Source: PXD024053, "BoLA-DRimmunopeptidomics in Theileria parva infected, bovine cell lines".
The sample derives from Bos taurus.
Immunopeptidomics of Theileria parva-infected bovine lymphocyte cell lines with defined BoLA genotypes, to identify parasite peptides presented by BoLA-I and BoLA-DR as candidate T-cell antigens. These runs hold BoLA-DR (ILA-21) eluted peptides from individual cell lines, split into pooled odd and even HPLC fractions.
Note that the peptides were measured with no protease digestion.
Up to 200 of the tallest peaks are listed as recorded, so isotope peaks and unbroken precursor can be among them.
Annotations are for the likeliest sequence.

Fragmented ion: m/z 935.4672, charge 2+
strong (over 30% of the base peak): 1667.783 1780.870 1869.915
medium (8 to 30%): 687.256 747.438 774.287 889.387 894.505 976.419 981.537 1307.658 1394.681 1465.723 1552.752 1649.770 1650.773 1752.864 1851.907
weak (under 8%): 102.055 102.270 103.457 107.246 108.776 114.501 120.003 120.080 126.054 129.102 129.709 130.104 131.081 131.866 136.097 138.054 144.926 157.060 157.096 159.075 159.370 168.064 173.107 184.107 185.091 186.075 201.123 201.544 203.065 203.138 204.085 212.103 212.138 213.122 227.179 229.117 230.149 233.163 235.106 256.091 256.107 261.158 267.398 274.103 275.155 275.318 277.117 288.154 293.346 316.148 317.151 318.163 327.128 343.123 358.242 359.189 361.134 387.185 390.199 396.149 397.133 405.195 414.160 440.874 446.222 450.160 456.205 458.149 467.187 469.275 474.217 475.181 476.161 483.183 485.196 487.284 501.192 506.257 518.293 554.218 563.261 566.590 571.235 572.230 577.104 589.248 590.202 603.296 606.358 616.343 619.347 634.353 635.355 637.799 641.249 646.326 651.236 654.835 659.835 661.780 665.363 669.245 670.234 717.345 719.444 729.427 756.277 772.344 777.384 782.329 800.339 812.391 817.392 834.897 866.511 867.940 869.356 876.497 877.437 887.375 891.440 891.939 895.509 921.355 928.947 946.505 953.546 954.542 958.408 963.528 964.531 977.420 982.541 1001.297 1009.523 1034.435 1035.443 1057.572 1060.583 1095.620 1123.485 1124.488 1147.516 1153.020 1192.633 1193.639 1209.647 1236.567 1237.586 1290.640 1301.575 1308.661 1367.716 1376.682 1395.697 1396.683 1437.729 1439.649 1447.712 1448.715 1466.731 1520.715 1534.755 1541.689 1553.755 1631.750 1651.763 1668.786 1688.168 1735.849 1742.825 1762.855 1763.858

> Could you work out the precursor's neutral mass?
1868.920 Da, where the mass equals 2 times (m/z − 1.00728).

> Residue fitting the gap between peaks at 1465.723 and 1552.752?
Between the peaks lies a gap of 87.029, matching serine (S), for which the residue mass is 87.032.

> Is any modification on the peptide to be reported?
No, none to report.

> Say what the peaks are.
1667.783 b(15), 1869.915 p, 1780.870 b(16), 894.505 b(7), 981.537 b(8), 1649.770 b(15)-18, 1465.723 b(13), 1752.864 a(16), 1307.658 b(11), 747.438 b(6), 889.387 y(9), 1650.773 b(15)-18 13C, 1552.752 b(14), 1394.681 b(12), 976.419 y(10), 1762.855 b(16)-18, 1447.712 b(13)-18, 1763.858 b(16)-18 13C, 1376.682 b(12)-18, 1192.633 b(10), 634.353 b(5), 414.160 int(SPND), 1437.729 a(13), 1534.755 b(14)-18, 327.128 int(PND), 203.138 y(2), 963.528 b(8)-18, 572.230 int(PNDSAS), 361.134 int(DSAS), 1123.485 y(11), 1668.786 b(15) 13C, 229.117 int(DI), 1448.715 b(13)-18 13C, 487.284 b(4), 201.123 int(DI-28), 316.148 int(SDI), 230.149 b(2), 866.511 a(7), 359.189 int(TKE), 485.196 int(PNDSA), 964.531 b(8)-18 13C, 212.103 int(PN), 358.242 b(3), 729.427 b(6)-18, 274.103 int(DSA), 1290.640 b(11)-17, 953.546 a(8), 895.509 b(7) 13C, 876.497 b(7)-18, 256.091 int(DSA-18), 469.275 b(4)-18, 719.444 a(6), 120.080 imm F, 387.185 y(4)-18, 616.343 b(5)-18, 1236.567 y(12), 261.158 int(FL), 233.163 int(FL-28), 958.408 y(10)-18, 159.075 int(SA), 277.117 int(EF), 1466.731 b(13) 13C, 1651.763 b(15)-18 13C2, 203.065 int(DS), 563.261 y(6), 212.138 b(2)-18, 390.199 int(EFL), 1308.661 b(11) 13C, 1060.583 b(9)-18, 606.358 a(5), 518.293 int(KEFL), 982.541 b(8) 13C, 157.096 int(SP-28), 405.195 y(4), 317.151 int(SDI) 13C, 977.420 y(10) 13C, 506.257 int(TKEF), 235.106 int(FS), 1193.639 b(10) 13C, 213.122 b(2)-17, 1553.755 b(14) 13C, 185.091 int(SP), 318.163 y(3), 184.107 int(PN-28), 1124.488 y(11) 13C, 131.081 int(SA-28), 635.355 b(5) 13C, 954.542 a(8) 13C, 102.055 imm E

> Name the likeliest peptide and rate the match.
KTKEFLFSPNDSASDIA - firm, 99%

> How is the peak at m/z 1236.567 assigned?
The ion y(12) gives the peak at m/z 1236.567; it corresponds to the last 12 residues (LFSPNDSASDIA), charge 1+.